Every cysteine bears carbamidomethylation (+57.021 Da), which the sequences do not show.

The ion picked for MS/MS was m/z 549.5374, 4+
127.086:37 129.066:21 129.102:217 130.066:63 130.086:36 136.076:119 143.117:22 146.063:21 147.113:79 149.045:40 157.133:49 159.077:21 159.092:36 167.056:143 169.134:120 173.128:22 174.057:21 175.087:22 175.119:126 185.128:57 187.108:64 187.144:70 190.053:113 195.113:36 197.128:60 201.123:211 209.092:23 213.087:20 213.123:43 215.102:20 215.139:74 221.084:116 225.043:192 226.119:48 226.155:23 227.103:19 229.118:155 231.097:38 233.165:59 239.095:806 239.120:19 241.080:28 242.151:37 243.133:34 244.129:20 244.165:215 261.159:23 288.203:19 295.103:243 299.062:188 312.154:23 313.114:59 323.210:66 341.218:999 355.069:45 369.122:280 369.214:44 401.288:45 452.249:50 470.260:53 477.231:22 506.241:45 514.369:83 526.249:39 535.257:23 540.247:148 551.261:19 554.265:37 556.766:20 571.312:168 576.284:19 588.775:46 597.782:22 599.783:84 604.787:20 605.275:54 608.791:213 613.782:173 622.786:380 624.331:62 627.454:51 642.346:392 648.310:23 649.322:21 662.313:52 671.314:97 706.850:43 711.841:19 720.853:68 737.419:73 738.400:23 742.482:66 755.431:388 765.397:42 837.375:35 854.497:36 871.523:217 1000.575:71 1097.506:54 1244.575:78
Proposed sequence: DKQWH(+15.99)LEGSFPVLATEPPK, outside chance, 35% / DKQW(+15.99)HLEGSFPVLATEPPK, outside chance, 35% / anything else, outside chance, 30%
Positional isomers that this scan does not fully resolve.
Observed mass: 2194.120 Da
Fragment matches for the first candidate:
* 147.113 = y1
* 244.165 = y2
* 341.218 = y3
* 470.260 = y4
* 571.312 = y5
* 642.346 = y6
* 755.431 = y7
* 854.497 = y8
* 244.129 = b2
* 477.231 = b7^2+
* 1097.506 = b9
* 1244.575 = b10
* 622.786 = b10^2+
* 671.314 = b11^2+
* 720.853 = b12^2+
* 129.102 = y1-18
* 130.086 = y1-17
* 226.155 = y2-18
* 323.210 = y3-18
* 452.249 = y4-18
* 624.331 = y6-18
* 737.419 = y7-18
* 738.400 = y7-17
* 369.214 = y7-18^2+
* 226.119 = b2-18
* 227.103 = b2-17
* 613.782 = b10-18^2+
* 662.313 = b11-18^2+
* 711.841 = b12-18^2+
* 157.133 = int. LA-28
* 169.134 = int. PV-28
* 185.128 = int. LA
* 195.113 = int. PP
* 197.128 = int. PV
* 213.087 = int. TE-18
* 215.139 = int. LE-28
* 231.097 = int. TE
* 243.133 = int. LE
* 159.092 = Imm-W

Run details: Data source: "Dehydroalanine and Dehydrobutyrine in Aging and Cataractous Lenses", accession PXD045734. The biological source of the sample is Homo sapiens. Lens regions homogenized and split into water-soluble, urea-soluble and urea-insoluble fractions; reduced, alkylated, trypsin-digested, STAGE-tip cleaned; nanoLC C18 90-min gradient, Q Exactive Plus, data-dependent HCD MS/MS. Recorded for this sample: material: lens fiber cells; extract: urea-insoluble fraction; lens region: cortex. Proteins were digested with trypsin. Fragmentation technique: HCD.